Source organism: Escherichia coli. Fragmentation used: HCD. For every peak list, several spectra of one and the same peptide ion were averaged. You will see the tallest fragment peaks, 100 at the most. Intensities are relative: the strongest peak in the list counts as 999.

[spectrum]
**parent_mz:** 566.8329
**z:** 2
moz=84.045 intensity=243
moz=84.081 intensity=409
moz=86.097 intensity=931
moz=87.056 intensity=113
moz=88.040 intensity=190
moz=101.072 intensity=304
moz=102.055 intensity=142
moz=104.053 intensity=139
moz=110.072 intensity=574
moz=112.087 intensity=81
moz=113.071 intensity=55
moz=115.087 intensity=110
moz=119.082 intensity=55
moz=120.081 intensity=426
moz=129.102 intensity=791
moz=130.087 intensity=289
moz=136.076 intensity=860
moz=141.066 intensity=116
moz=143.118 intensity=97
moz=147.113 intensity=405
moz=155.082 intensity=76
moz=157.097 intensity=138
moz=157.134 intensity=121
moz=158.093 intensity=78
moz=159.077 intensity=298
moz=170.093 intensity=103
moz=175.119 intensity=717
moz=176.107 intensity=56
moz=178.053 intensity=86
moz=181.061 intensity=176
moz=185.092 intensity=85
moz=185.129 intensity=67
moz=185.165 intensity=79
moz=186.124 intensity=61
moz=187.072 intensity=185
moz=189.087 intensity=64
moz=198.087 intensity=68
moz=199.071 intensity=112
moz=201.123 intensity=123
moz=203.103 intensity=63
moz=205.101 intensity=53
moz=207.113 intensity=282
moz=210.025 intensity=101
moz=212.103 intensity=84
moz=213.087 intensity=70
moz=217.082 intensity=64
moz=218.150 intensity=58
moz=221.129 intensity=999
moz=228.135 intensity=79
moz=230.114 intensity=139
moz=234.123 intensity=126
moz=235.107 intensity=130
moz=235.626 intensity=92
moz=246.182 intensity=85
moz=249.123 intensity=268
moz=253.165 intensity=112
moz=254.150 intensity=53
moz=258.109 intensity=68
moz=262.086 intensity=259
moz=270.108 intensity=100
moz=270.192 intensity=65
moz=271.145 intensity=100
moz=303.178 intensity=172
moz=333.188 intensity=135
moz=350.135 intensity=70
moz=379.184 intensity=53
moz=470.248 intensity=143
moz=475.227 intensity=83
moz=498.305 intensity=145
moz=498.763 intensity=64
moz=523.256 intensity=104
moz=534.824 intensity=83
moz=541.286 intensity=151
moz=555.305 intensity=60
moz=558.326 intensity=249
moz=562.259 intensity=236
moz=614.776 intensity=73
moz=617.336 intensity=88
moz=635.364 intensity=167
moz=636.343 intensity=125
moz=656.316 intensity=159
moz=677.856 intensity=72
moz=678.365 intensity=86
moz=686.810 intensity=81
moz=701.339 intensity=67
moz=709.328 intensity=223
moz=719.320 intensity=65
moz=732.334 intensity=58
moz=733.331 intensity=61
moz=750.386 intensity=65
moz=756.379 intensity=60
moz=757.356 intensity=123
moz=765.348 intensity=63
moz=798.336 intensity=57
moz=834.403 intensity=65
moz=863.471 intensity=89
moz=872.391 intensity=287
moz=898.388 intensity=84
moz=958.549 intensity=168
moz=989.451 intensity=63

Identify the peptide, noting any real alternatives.
LRIDANFKR
Estimated confidence: 99%
Not ruled out: n/a

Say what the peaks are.
175.119: y1
635.364: y5
750.386: y6
863.471: y7
270.192: b2
498.305: b4
958.549: b8
158.093: y1-NH3
253.165: b2-NH3
333.188: b6-H2O 2+
558.326: precursor-NH3 2+
84.081: imm K-NH3
86.097: imm L/I
87.056: imm N
88.040: imm D
112.087: imm R-NH3
120.081: imm F

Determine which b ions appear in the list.
b2, b4 and b8.